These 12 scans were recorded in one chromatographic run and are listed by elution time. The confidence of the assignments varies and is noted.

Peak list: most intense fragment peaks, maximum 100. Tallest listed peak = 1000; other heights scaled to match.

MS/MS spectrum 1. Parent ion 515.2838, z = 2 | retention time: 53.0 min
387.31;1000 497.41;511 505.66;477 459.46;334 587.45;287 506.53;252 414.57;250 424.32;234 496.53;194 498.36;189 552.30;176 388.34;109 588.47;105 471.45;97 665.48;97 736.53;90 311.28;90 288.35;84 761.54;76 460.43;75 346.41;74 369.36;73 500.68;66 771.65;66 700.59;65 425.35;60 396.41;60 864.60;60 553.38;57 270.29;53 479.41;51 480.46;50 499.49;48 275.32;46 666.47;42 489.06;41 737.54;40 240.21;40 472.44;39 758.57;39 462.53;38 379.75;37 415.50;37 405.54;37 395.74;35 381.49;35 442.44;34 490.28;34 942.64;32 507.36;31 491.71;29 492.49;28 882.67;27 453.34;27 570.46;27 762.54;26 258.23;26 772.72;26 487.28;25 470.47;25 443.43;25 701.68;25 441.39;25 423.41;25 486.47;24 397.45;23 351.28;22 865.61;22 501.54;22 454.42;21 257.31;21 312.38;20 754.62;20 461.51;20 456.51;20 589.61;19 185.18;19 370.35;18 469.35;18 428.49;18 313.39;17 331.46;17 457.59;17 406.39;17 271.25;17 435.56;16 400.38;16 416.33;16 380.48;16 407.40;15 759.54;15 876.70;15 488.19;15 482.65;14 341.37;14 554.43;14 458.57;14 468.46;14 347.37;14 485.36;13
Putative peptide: EQALQLAQK selected as M+1
Match confidence: 0.80
Alternatives: anything else [0.20]
Annotated peaks: 240.21 = b2-H2O, 257.31 = y2-H2O, 258.23 = b2, 275.32 = y2, 311.28 = b3-H2O, 346.41 = y3, 424.32 = b4-H2O, 459.46 = y4, 460.43 = y4 isotope, 505.66 = parent-H2O^2+, 587.45 = y5, 588.47 = y5 isotope, 665.48 = b6-H2O, 700.59 = y6, 701.68 = y6 isotope, 736.53 = b7-H2O, 771.65 = y7, 772.72 = y7 isotope, 864.60 = b8-H2O

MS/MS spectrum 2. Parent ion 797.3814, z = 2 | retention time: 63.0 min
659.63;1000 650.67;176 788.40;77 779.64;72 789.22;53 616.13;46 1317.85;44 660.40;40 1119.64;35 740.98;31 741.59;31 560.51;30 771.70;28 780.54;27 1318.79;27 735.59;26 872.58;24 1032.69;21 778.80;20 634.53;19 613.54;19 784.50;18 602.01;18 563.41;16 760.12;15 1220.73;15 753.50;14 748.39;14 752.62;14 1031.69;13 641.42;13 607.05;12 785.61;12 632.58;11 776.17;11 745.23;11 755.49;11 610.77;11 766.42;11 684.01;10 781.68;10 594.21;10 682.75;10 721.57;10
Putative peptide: LYPTSC[+57.0215]HTAC[+71.0371]TLR
Match confidence: 0.70
Alternatives: anything else [0.30]
Annotated peaks: 560.51 = y9^2+, 650.67 = y11-H2O^2+, 659.63 = y11^2+, 735.59 = y6, 740.98 = y12^2+, 872.58 = y7, 1032.69 = y8, 1119.64 = y9, 1317.85 = y11, 1318.79 = y11 isotope

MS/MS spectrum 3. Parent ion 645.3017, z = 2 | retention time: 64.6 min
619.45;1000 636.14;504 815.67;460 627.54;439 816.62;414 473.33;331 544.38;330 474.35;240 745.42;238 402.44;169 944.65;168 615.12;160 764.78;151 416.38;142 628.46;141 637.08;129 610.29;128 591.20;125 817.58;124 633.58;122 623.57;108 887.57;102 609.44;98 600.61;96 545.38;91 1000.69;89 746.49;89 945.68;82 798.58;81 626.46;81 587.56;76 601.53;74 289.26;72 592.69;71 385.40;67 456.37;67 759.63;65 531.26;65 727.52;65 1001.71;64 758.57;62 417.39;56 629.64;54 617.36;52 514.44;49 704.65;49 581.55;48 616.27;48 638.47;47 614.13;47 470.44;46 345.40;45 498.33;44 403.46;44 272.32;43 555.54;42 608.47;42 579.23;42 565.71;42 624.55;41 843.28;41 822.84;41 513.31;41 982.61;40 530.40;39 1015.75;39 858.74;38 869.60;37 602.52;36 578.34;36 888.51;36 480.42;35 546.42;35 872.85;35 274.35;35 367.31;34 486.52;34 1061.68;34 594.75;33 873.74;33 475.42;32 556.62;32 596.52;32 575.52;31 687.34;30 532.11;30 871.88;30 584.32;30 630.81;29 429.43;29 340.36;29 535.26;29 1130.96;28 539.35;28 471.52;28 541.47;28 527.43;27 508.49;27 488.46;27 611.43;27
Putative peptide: ASDAEGDVAALNR selected as M+1
Match confidence: 0.90
Backbone bonds with an ion: 9 of 12
Annotated peaks: 272.32 = y2-NH3, 274.35 = b3, 289.26 = y2, 345.40 = b4, 385.40 = y3-NH3, 402.44 = y3, 403.46 = y3 isotope, 473.33 = y4, 474.35 = b5, 475.42 = b5 isotope, 513.31 = b6-H2O, 527.43 = y5-NH3, 531.26 = b6, 532.11 = b6 isotope, 544.38 = y5, 545.38 = y5 isotope, 600.61 = y12-H2O^2+, 609.44 = y12^2+, 626.46 = y6-NH3, 636.14 = parent-H2O^2+, 727.52 = b8-H2O, 745.42 = b8, 746.49 = b8 isotope, 758.57 = y7, 798.58 = y8-NH3, 815.67 = y8, 869.60 = b10-H2O, 887.57 = b10, 888.51 = b10 isotope, 944.65 = y9, 945.68 = y9 isotope, 982.61 = b11-H2O, 1000.69 = b11, 1001.71 = b11 isotope, 1015.75 = y10

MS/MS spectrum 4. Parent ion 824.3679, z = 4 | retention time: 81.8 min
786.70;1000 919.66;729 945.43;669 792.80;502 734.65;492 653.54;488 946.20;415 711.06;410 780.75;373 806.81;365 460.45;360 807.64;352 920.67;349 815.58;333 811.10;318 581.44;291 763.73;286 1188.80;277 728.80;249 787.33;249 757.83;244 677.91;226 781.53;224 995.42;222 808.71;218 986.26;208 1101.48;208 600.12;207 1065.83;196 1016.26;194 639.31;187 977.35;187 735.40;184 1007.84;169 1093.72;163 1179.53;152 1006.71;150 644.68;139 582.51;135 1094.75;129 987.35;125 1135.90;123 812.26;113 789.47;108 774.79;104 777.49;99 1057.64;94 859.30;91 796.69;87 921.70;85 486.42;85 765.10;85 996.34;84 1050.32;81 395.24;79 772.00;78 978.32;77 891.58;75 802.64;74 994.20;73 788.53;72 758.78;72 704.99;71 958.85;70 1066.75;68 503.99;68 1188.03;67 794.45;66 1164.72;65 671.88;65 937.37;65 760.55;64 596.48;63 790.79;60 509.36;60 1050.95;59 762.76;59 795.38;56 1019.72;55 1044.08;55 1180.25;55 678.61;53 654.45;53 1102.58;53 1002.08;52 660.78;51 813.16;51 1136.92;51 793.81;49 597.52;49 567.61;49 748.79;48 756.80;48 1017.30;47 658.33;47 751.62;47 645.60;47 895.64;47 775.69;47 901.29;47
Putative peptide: EFHHGPDPTDTAPGEQ[+0.9840]AQDVASSPPESSFQK
Match confidence: 0.55
Alternatives: EFHHGPDPTDTAPGEQAQ[+0.9840]DVASSPPESSFQK [0.10]; anything else [0.35]
The doubt is over which residue is modified.
Annotated peaks for the first candidate: 460.45 = y8^2+, 509.36 = y4, 653.54 = b12^2+, 711.06 = b20^3+, 789.47 = y15^2+, 792.80 = b23^3+, 859.30 = b16^2+, 919.66 = y8, 920.67 = y8 isotope, 995.42 = y19^2+, 1065.83 = b20^2+, 1101.48 = b21^2+, 1179.53 = b23-H2O^2+, 1188.80 = b23^2+

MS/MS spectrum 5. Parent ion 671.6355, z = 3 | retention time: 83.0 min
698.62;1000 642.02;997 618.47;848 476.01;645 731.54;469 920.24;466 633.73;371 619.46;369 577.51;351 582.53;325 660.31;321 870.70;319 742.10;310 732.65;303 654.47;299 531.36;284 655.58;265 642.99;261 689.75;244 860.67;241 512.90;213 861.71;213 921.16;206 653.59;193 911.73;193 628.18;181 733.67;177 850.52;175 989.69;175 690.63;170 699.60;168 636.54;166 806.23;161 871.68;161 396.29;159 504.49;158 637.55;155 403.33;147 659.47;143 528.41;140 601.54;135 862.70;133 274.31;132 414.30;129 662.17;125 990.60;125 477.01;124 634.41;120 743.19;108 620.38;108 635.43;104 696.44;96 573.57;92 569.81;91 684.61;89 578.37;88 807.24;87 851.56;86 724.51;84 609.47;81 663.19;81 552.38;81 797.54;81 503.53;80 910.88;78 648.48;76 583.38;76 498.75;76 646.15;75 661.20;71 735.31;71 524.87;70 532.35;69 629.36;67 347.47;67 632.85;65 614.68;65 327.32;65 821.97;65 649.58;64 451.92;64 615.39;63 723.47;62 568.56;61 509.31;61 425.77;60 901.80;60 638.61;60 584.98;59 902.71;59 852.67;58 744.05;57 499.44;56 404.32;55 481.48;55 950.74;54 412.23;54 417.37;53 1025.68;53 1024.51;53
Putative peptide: NPC[+57.0215]HNGGLC[+71.0371]EEISQEVR
Match confidence: 0.75
Alternatives: anything else [0.25]
Annotated peaks: 274.31 = y2, 403.33 = y3, 404.32 = y3 isotope, 425.77 = b8^2+, 509.31 = b4, 512.90 = b9^2+, 531.36 = y4, 532.35 = y4 isotope, 577.51 = b10^2+, 582.53 = y9^2+, 618.47 = y5, 619.46 = y5 isotope, 642.02 = b11^2+, 698.62 = b12^2+, 731.54 = y6, 742.10 = b13^2+, 806.23 = b14^2+, 850.52 = b8, 851.56 = b8 isotope, 860.67 = y7, 870.70 = b15^2+, 901.80 = y15^2+, 920.24 = b16^2+, 989.69 = y8, 990.60 = y8 isotope, 1024.51 = b9

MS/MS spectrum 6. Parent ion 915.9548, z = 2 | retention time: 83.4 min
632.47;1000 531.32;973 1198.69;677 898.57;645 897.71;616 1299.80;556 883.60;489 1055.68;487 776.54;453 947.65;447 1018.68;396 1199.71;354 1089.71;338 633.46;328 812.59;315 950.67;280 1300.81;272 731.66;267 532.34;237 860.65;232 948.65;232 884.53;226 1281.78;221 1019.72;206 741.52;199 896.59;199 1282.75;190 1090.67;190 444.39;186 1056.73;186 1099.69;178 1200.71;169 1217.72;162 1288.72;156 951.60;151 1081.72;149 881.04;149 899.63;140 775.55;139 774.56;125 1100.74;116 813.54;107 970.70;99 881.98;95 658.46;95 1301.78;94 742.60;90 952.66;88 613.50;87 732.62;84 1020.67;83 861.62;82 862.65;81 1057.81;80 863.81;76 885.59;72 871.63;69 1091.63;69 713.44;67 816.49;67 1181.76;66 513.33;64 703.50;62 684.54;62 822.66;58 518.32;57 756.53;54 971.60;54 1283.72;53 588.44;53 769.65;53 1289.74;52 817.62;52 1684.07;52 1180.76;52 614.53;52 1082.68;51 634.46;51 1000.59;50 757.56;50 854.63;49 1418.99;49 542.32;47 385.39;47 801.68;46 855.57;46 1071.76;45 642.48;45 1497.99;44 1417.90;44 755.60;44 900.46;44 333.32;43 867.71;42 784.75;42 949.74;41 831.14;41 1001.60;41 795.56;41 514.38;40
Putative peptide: VAELEAQAASEVTPTGEK selected as M+1
Match confidence: 0.90
Backbone bonds with an ion: 12 of 17
Annotated peaks: 333.32 = y3, 385.39 = a4, 513.33 = y5-H2O, 531.32 = y5, 532.34 = y5 isotope, 542.32 = b5, 613.50 = b6, 632.47 = y6, 633.46 = y6 isotope, 731.66 = y7, 732.62 = y7 isotope, 741.52 = b7, 742.60 = b7 isotope, 795.56 = b8-NH3, 812.59 = b8, 813.54 = b8 isotope, 860.65 = y8, 861.62 = y8 isotope, 883.60 = b9, 884.53 = b9 isotope, 947.65 = y9, 948.65 = y9 isotope, 970.70 = b10, 971.60 = b10 isotope, 1000.59 = y10-H2O, 1018.68 = y10, 1019.72 = y10 isotope, 1081.72 = b11-H2O, 1089.71 = y11, 1090.67 = y11 isotope, 1099.69 = b11, 1100.74 = b11 isotope, 1180.76 = b12-H2O, 1181.76 = b12-NH3, 1198.69 = b12, 1199.71 = b12 isotope, 1217.72 = y12, 1281.78 = b13-H2O, 1288.72 = y13, 1289.74 = y13 isotope, 1299.80 = b13, 1300.81 = b13 isotope, 1417.90 = y14, 1497.99 = b15, 1684.07 = b17

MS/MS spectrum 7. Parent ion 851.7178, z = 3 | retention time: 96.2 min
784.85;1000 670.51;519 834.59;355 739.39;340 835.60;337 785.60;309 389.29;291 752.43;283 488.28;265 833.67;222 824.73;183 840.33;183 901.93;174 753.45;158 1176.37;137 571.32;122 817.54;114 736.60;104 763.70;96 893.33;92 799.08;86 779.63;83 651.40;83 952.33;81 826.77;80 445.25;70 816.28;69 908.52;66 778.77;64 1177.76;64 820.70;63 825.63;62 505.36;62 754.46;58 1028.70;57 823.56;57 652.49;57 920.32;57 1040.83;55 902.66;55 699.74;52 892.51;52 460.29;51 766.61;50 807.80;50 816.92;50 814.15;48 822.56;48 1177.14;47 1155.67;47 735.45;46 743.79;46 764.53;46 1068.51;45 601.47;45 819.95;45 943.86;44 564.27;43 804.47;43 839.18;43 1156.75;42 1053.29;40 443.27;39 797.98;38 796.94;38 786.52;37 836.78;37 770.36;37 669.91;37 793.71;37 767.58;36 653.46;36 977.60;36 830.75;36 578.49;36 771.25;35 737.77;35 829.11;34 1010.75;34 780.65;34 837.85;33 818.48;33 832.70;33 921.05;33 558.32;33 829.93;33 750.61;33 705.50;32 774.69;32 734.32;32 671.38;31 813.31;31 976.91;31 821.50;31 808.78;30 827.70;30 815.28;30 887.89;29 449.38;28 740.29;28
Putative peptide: DSPC[+71.0371]QLEALKLESC[+57.0215]GVTSDNC[+57.0215]R
Match confidence: 0.70
Alternatives: anything else [0.30]
Annotated peaks: 564.27 = y4, 651.40 = y5, 752.43 = y6, 753.45 = y6 isotope, 763.70 = y13^2+, 784.85 = y20^3+, 908.52 = y8, 952.33 = b17^2+, 1068.51 = y9, 1176.37 = y20^2+

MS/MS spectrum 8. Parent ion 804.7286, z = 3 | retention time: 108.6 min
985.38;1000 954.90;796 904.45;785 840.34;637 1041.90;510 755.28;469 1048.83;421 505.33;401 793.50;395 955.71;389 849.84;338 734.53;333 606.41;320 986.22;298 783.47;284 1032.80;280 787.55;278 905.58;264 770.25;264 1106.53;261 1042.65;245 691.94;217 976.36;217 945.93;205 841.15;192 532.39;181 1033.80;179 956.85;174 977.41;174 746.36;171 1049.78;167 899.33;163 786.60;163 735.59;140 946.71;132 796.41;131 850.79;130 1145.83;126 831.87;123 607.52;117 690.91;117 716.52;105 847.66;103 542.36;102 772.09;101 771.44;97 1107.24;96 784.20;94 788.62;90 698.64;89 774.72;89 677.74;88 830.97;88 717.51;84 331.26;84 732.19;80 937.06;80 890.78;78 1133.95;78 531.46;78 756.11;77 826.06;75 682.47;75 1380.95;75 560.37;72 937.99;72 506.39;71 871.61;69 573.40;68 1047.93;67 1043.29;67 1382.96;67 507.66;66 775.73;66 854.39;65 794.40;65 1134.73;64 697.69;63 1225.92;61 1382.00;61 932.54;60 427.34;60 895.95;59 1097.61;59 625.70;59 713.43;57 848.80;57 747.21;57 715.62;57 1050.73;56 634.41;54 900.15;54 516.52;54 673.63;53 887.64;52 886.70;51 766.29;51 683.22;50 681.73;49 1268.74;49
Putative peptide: SNELGDVGVHC[+57.0215]VLQGLQTPSC[+71.0371]K
Match confidence: 0.70
Alternatives: anything else [0.30]
Annotated peaks: 331.26 = b3, 505.33 = y4, 506.39 = y4 isotope, 606.41 = y5, 607.52 = y5 isotope, 634.41 = b12^2+, 690.91 = b13^2+, 715.62 = b7, 716.52 = y6-H2O, 734.53 = y6, 735.59 = y6 isotope, 755.28 = b14^2+, 783.47 = b15^2+, 830.97 = b16-H2O^2+, 840.34 = b16^2+, 847.66 = y7, 848.80 = y7 isotope, 849.84 = y15^2+, 871.61 = b9, 899.33 = y16^2+, 904.45 = y8, 905.58 = y8 isotope, 954.90 = b18^2+, 985.38 = y18^2+, 1032.80 = y9 or y19-H2O^2+, 1041.90 = y19^2+, 1106.53 = y20^2+, 1145.83 = y10, 1380.95 = b13, 1382.00 = b13 isotope

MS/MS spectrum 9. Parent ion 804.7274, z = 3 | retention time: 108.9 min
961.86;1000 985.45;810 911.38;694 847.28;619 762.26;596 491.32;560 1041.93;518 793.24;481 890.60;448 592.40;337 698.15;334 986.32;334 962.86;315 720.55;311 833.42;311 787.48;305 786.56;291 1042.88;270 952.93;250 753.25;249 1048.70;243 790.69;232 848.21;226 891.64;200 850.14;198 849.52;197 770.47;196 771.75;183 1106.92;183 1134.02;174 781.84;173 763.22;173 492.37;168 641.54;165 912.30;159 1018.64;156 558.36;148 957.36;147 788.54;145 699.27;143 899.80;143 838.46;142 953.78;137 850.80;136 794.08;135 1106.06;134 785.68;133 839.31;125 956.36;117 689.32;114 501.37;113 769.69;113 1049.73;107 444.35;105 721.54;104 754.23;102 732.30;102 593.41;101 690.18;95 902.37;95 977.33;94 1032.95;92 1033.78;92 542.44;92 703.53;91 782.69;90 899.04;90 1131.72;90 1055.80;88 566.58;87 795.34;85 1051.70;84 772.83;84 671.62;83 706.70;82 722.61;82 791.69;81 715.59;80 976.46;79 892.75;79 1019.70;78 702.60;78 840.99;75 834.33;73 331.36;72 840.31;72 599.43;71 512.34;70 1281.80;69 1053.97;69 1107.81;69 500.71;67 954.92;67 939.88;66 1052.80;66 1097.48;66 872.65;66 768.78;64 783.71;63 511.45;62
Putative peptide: no peptide assigned

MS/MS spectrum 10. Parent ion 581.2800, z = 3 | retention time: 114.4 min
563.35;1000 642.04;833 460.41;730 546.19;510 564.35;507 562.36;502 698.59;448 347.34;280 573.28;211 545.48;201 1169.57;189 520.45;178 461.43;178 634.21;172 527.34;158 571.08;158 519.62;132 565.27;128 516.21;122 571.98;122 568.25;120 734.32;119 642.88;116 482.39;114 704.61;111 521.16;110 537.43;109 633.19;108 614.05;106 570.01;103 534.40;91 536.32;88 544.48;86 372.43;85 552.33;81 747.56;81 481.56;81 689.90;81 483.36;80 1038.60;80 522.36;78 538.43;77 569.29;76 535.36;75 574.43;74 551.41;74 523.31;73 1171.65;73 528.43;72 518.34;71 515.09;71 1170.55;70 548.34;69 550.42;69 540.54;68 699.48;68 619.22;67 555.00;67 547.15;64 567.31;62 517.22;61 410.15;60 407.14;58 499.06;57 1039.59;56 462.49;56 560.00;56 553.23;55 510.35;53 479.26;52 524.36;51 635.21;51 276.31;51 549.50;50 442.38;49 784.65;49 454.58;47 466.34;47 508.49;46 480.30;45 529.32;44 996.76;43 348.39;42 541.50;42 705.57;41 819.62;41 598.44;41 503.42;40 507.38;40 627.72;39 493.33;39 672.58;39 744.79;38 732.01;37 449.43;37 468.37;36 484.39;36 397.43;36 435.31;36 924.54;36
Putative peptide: no reliable match

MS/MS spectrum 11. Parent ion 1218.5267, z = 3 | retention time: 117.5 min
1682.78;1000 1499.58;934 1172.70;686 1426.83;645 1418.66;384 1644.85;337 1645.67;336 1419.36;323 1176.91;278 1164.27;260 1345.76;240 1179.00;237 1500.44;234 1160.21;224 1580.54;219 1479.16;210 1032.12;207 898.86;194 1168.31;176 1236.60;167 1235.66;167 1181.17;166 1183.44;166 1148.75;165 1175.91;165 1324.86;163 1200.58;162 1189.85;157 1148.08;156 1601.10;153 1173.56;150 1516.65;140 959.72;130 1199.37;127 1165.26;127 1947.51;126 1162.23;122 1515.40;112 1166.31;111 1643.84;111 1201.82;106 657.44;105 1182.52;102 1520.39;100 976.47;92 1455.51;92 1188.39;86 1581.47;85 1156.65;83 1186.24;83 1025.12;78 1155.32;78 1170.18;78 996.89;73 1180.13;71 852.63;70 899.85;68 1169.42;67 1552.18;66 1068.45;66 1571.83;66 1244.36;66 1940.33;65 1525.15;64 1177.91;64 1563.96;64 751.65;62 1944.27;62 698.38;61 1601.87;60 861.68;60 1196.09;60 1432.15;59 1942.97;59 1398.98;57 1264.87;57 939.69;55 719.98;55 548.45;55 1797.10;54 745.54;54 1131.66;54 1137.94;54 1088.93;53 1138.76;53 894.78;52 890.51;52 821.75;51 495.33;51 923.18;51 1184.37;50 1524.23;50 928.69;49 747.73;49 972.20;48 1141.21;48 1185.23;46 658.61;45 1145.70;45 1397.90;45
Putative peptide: FDEYFSQSC[+57.0215]APGSDPRSNLC[+57.0215]ALC[+57.0215]IGDEQGENK selected as M+2
Match confidence: 0.30
Alternatives: anything else [0.70]
Annotated peaks: 495.33 = y9^2+, 923.18 = b16^2+, 976.47 = a8, 1160.21 = b20^2+, 1164.27 = b9, 1165.26 = b9 isotope, 1235.66 = b10 or y23-H2O^2+, 1324.86 = y24^2+, 1432.15 = y26^2+

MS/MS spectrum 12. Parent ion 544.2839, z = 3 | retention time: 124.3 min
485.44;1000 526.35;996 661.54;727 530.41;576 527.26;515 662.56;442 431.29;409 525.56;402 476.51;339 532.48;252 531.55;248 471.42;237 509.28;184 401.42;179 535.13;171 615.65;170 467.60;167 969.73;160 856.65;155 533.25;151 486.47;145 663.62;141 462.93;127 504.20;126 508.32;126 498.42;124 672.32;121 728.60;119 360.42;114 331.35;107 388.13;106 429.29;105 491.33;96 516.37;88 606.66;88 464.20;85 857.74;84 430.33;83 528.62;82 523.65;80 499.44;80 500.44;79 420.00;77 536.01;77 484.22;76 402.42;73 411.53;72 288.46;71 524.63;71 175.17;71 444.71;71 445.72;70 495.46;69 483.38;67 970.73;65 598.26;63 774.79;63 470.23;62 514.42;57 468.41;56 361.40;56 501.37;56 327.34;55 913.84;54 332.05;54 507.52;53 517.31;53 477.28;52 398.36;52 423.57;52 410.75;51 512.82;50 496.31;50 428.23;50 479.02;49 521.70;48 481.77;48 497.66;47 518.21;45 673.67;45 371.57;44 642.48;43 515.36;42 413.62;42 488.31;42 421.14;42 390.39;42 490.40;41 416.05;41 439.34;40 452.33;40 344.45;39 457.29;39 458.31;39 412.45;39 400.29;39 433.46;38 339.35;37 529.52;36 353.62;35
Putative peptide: EMDGVEPVLYPLLR
Match confidence: 0.75
Alternatives: DSHSLTTNIMEILR selected as M+1 [0.05]; anything else [0.20]
The evidence is split between these peptides.
Annotated peaks for the first candidate: 288.46 = y2, 331.35 = y5^2+ or b6^2+, 388.13 = y6^2+, 401.42 = y3, 429.29 = b8^2+, 498.42 = y4, 532.48 = b5, 661.54 = y5, 774.79 = y6

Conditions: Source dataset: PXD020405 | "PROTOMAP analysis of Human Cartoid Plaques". The biological material was derived from Homo sapiens. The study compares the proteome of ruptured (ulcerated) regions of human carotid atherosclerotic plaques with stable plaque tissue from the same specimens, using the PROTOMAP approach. Conditions of this sample: material: carotid atherosclerotic plaque tissue; clinical group: carotid atherosclerosis; method: SDS-PAGE in-gel tryptic digest, label-free LC-MS/MS; fraction: gel band 12. Digestion enzyme: trypsin. How were the ions fragmented? By CID. Low-resolution MS/MS; allow 0.5 m/z on fragment masses.